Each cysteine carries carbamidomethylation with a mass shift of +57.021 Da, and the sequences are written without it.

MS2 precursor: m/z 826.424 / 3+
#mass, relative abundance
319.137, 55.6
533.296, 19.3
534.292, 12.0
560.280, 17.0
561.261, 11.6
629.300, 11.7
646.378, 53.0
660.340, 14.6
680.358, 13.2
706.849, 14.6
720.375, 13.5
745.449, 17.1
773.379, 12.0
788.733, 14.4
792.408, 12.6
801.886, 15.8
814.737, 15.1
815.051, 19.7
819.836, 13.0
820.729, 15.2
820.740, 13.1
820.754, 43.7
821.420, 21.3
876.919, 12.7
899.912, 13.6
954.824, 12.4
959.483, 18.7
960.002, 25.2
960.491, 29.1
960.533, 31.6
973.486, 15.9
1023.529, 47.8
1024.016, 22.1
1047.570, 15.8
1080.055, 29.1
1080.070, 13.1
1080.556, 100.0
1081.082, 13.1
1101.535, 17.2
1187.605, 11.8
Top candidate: none found

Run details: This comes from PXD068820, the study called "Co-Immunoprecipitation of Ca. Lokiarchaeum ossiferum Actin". Sampled organism(s): Candidatus Lokiarchaeum ossiferum. Sample details: material: formaldehyde-crosslinked cell lysate; treatment: anti-Lokiactin antibody pull-down; extract: immunoprecipitation, on-bead digest. The protease used was trypsin. Acquisition instrument: timsTOF HT.